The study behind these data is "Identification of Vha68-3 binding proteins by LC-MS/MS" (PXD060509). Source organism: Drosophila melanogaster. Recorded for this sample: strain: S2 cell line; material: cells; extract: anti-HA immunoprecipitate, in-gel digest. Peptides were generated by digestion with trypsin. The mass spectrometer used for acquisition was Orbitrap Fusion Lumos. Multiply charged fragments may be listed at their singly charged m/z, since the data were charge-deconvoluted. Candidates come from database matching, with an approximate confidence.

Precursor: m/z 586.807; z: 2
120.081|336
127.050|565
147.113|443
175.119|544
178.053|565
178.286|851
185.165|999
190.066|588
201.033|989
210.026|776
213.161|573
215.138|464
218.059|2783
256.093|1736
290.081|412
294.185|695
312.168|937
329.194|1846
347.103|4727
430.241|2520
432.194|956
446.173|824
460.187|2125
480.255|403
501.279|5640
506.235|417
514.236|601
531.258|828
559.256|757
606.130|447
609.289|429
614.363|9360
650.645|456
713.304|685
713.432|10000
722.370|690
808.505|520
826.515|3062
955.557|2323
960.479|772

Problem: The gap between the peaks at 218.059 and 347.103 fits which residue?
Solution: Spacing 129.044 -> glutamate (E), residue mass 129.043.

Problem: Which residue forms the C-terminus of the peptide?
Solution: Residue: arginine (R).

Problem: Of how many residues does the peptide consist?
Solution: The peptide is 11 residues long.

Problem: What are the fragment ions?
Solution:
175.119 → y1
329.194 → y3
430.241 → y4
501.279 → y5
614.363 → y6
713.432 → y7
826.515 → y8
955.557 → y9
218.059 → b2
347.103 → b3
460.187 → b4
559.256 → b5
312.168 → y3-NH3
808.505 → y8-H2O
190.066 → a2
432.194 → a4
531.258 → a5
185.165 → int IV-CO
213.161 → int IV
290.081 → int C(cam)E

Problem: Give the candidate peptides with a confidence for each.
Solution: GC(cam)EIVIATPGR (confidence 99%)